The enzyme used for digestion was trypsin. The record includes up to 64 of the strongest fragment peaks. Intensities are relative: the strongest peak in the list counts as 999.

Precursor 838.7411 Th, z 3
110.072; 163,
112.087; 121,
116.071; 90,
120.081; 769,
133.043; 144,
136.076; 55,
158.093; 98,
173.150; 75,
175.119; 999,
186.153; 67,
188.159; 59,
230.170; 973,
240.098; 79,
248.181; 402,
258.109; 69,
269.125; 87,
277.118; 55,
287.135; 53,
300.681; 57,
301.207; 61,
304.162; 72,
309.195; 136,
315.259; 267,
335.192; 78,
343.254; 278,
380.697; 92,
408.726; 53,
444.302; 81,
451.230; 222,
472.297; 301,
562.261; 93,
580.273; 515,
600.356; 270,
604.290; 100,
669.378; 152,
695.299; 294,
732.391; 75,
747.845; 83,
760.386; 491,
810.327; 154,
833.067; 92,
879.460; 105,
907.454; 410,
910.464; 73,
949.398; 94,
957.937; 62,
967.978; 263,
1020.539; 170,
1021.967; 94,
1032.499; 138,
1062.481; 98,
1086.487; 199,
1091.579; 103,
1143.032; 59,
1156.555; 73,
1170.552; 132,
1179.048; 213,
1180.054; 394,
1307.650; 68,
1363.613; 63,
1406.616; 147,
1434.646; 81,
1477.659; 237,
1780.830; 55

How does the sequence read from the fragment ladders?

The precursor sits at m/z 838.7411 with charge 3+, so the neutral mass is 2513.201 Da.

Take water plus a proton (19.018) as the start and read the y series from the C-terminus:
y1 175.119: +156.101 = R
y2 304.162: +129.043 = E
y3 451.230: +147.068 = F
y4 580.273: +129.043 = E
y5 695.299: +115.026 = D
y6 810.327: +115.028 = D
From the last y ion to the whole peptide (MH+): 1703.88 = residues left unassigned

b ladder, read from the N-terminal end, beginning with a proton (1.007):
b1 343.254: +342.247 = L/I with the terminal +229.16
b2 472.297: +129.043 = E
b3 600.356: +128.059 = Q
b4 760.386: +160.030 = C(+57.02)
b5 907.454: +147.068 = F
b6 1020.539: +113.085 = L/I
b7 1091.579: +71.040 = A
b9 1307.650: +216.071 = a gap that may be D + T, or E + S (this step gives no order)

Across the two ladders, b 1307.650 to the complement of y 810.327: 397.24 = residues left unassigned

That gives (tmt)-LEQC(cam)FLA<gap 216.071><gap 397.24>DDEFER; these steps do not settle the rest. Any L could be I.

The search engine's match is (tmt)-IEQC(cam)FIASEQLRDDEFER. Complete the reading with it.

Gap 216.071 -> SE (216.075)
Gap 397.24 -> QLR (397.244)
Whole peptide: calculated 2513.206 Da, measured 2513.201.

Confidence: 99%
Fragment annotation: {"immonium R-NH3": 112.087, "immonium F": 120.081, "immonium C(cam)": 133.043, "y1-NH3": 158.093, "y1": 175.119, "whole tag": 230.170, "internal EQ-H2O": 240.098, "internal EQ": 258.109, "internal EF": 277.118, "y2-NH3": 287.135, "y2": 304.162, "a1": 315.259, "b1": 343.254, "a2": 444.302, "y3": 451.230, "b2": 472.297, "y4-H2O": 562.261, "y4": 580.273, "b3": 600.356, "y9++": 604.290, "y5": 695.299, "a4": 732.391, "y12++": 747.845, "b4": 760.386, "y6": 810.327, "precursor-NH3+++": 833.067, "a5": 879.460, "b5": 907.454, "b13++": 910.464, "y7-NH3": 949.398, "y15++": 957.937, "b14++": 967.978, "b6": 1020.539, "y16++": 1021.967, "b15++": 1032.499, "y8-NH3": 1062.481, "y17++": 1086.487, "b7": 1091.579, "b17++": 1170.552, "b9": 1307.650, "y11-NH3": 1406.616, "y12-NH3": 1477.659}